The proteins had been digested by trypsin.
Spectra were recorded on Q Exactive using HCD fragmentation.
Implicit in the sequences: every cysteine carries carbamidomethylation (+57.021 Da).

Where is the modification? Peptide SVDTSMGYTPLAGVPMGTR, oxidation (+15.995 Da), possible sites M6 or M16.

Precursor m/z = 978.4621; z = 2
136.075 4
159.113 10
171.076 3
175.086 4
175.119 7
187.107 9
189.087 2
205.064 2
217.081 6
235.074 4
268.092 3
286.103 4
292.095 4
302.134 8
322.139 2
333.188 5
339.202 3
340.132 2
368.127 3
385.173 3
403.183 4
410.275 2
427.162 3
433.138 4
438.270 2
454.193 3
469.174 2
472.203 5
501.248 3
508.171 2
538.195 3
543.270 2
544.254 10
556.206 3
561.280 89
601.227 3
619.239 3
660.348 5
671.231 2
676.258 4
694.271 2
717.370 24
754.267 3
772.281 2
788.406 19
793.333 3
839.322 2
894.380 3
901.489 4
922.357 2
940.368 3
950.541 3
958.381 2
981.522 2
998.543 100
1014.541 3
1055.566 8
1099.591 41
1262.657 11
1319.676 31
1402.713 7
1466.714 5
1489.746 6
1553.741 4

M6, not M16, is consistent with y5+ at 561.280, y10+ at 998.543 and y11+ at 1099.591. Modified at M6: SVDTSM[Oxidation]GYTPLAGVPMGTR.

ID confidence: 99%
Peaks accounted for:
175.119  y1+
333.188  y3+
561.280  y5+
660.348  y6+
717.370  y7+
788.406  y8+
901.489  y9+
998.543  y10+
1099.591  y11+
1262.657  y12+
1319.676  y13+
1466.714  y14+
1553.741  y15+
187.107  b2+
302.134  b3+
403.183  b4+
694.271  b7+
958.381  b9+
543.270  y5-H2O+
544.254  y5-NH3+
981.522  y10-NH3+
1402.713  y14-CH4SO+
1489.746  y15-CH4SO+
385.173  b4-H2O+
472.203  b5-H2O+
619.239  b6-H2O+
676.258  b7-H2O+
793.333  b8-CH4SO+
839.322  b8-H2O+
894.380  b9-CH4SO+
940.368  b9-H2O+
159.113  a2+
171.076  TS-H2O internal
189.087  TS internal
205.064  M[Oxidation]G internal
217.081  DT internal
235.074  SM[Oxidation] internal
292.095  SM[Oxidation]G internal
322.139  GYT internal
339.202  PLAG internal
368.127  M[Oxidation]GY internal
438.270  PLAGV internal
469.174  M[Oxidation]GYT internal
136.075  imm. Y